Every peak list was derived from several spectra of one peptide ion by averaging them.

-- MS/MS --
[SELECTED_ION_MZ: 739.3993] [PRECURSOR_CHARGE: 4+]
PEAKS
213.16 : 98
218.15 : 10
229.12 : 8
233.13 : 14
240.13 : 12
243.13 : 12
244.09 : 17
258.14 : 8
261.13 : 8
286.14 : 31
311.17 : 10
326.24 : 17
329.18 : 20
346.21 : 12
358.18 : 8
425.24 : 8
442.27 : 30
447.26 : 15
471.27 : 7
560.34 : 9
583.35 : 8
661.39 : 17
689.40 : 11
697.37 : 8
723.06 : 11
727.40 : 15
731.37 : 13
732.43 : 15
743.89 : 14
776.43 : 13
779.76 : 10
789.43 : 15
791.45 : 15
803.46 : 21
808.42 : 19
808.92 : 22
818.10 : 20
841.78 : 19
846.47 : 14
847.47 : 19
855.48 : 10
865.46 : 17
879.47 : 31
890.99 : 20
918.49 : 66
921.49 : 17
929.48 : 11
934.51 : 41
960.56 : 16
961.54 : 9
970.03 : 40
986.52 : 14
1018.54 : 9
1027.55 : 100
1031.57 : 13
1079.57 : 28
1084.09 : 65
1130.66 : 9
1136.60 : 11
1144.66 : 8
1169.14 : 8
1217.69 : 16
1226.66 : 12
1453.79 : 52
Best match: LVLADGLIDASAQK[+58.0055]PEMIIDAATLTGAAK
Probability: 0.90
Mods: carboxymethylation on K14; Formula: C129H220N32O44S; Share of listed intensity explained: 35%; Species: Escherichia coli; Order not shown by the fragments: L1-V2, A4-K14, P15-M17, G26-A27, A28-K29
What each peak is: b2 at 213.16, y10 at 918.49, b14 at 1453.79, internal DGL at 286.14, y9 at 803.46, y4-NH3 at 329.18, internal ADG at 244.09, b3 at 326.24, y7 at 661.39, b14(2+) at 727.40, y8 at 732.43, y5 at 447.26, y11 at 1031.57, y4 at 346.21, y2 at 218.15, y6 at 560.34, internal ASAQ at 358.18, y12 at 1144.66

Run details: The sample was prepared from Escherichia coli. Fragmentation by HCD.